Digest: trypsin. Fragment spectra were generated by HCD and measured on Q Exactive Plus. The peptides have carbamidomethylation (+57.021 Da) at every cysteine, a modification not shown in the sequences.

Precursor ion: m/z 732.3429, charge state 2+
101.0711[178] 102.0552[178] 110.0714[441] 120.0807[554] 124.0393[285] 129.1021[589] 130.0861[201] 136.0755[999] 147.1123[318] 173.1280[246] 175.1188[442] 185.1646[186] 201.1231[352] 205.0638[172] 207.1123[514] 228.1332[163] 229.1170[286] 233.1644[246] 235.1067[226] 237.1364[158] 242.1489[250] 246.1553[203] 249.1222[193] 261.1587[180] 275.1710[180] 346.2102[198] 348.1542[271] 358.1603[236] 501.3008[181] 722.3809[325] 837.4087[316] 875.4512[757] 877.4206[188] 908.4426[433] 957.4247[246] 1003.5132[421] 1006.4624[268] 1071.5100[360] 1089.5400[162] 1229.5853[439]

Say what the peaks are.
* 175.1188 = y1 +R
* 246.1553 = y2 +A
* 722.3809 = y6
* 837.4087 = y7 +D
* 908.4426 = y8 +A
* 1071.5100 = y9 +Y
* 1229.5853 = y11 +GT
* 235.1067 = b2 +AY
* 207.1123 = a2
* 102.0552 = immonium E
* 136.0755 = immonium Y

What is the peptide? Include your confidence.
AYGTYADYLAEAR
P(correct): 0.99

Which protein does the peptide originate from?
COP9 signalosome complex subunit 7a (Cops7a, Q9CZ04), residues 71 to 83.

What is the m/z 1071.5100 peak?
m/z 1071.5100 is y9: the last 9 residues (YADYLAEAR), charge 1+.